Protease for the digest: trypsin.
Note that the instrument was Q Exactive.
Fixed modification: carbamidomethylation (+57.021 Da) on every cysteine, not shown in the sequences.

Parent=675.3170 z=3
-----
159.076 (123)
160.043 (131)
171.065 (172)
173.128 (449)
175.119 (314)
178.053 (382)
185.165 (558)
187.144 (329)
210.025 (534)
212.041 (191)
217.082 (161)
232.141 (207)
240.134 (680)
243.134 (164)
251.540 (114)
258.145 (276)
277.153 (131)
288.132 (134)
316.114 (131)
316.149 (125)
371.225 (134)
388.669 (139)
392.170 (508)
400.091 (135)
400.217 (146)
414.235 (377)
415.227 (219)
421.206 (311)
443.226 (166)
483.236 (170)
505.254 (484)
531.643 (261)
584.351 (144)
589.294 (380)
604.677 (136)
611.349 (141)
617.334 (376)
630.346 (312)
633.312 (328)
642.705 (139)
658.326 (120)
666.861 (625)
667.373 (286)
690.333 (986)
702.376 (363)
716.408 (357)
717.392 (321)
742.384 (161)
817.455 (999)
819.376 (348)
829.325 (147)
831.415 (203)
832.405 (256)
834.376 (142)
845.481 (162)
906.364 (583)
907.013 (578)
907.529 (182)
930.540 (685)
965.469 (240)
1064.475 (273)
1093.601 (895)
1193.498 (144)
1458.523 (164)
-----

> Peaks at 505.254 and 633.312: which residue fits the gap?
Peak-to-peak difference 128.058; matches glutamine (Q), residue mass 128.059.

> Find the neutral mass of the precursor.
Evaluating 3 × (m/z − 1.00728) gives 2022.929 Da.

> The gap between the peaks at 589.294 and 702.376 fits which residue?
gap=113.082; residue=leucine or isoleucine (L/I); residue mass=113.084

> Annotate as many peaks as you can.
175.119 = y1, 232.141 = y2, 392.170 = y3, 505.254 = y4, 633.312 = y5, 690.333 = y6, 819.376 = y7, 1064.475 = y10, 589.294 = b7, 702.376 = b8, 831.415 = b9, 443.226 = b5-H2O, 316.114 = internal EEG

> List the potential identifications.
SSKSAGALEEGTSEGQLCGR
Chance of being right: 99%
Alternatives: n/a
Looks chimeric with: EKYLTVQNTVR [z=2] - 258.145 = b2, 421.206 = b3, 617.334 = y5, 716.408 = y6, 817.455 = y7, 930.540 = y8, 1093.601 = y9